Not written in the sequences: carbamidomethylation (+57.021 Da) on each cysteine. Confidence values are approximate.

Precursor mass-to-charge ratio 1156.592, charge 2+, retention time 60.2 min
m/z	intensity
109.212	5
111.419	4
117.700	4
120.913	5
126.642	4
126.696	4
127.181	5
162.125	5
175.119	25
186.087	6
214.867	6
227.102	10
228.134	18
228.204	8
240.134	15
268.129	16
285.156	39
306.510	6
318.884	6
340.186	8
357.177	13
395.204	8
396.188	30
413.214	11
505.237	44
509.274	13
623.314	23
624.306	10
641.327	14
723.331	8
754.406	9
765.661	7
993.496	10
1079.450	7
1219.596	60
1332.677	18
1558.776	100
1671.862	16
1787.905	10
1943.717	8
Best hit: QGVQLDIPEIPELFIDNTDR
Probability: 0.99
Chemical formula: C102H162N26O35
Monoisotopic mass: 2311.1696 Da
Cleavages seen: 10 of 19
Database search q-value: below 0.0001
Neutral mass: 2311.169 Da
Residues the ladder does not order: Q1-G2, L5-D6, P8-E9, P11-E12, L13-D16, N17-D19
Marked peaks: 1558.776 [y13]; 1219.596 [y10]; 505.237 [y4]; 285.156 [b3]; 396.188 [b4-NH3]; 175.119 [y1]; 623.314 [b6-H2O]; 228.134 [int. VQ]; 1332.677 [y11]; 1671.862 [y14]; 268.129 [b3-NH3]; 641.327 [b6]; 509.274 [b5-NH3]; 357.177 [int. QLD]; 413.214 [b4]; 227.102 [int. PE]; 993.496 [y8]; 754.406 [b7]; 395.204 [b4-H2O]; 340.186 [int. IPE]; 186.087 [b2]

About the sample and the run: Organism of origin: Prevotella intermedia ATCC 25611 = DSM 20706. Experimental condition: strain: ATCC 25611; medium: brain-heart infusion and tryptic soy broth with hemin, vitamin K and cysteine; time: 24 h growth. Proteins were cut into peptides with trypsin. Which instrument? Orbitrap Fusion Lumos.